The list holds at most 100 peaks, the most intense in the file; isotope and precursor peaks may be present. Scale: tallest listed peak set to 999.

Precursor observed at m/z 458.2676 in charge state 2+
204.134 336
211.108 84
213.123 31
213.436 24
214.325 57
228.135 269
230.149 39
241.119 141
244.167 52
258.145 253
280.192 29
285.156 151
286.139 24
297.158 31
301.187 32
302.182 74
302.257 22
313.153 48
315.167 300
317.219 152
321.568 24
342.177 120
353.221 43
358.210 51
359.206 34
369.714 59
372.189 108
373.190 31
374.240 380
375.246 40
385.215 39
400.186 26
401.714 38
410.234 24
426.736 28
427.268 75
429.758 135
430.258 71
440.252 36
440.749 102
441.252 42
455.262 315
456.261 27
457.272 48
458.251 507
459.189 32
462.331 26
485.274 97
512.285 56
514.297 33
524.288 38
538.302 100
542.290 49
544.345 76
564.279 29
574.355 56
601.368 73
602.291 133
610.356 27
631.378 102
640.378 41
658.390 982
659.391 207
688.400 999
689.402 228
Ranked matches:
* LNNLNKK(lac) (30%)
* LNNLNK(lac)K (25%)
Neutral mass: 914.521 Da
Fragment assignments (top candidate): 574.355 is y4; 688.400 is y5 +N; 228.135 is b2 +LN; 342.177 is b3 +N; 455.262 is b4 +L; 211.108 is b2-17; 427.268 is a4; 456.261 is b4 13C; 689.402 is y5 13C

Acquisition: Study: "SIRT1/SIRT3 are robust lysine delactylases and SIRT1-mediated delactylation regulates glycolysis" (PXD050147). Sampled organism(s): Homo sapiens. Sample details: strain: HepG2; material: cells; health: hepatoblastoma; genotype: SIRT1 knockout; extract: lysine lactylation peptide enrichment (pan anti-Kla). Digestion of the proteins employed trypsin. Instrument = Q Exactive HF; fragmentation = HCD.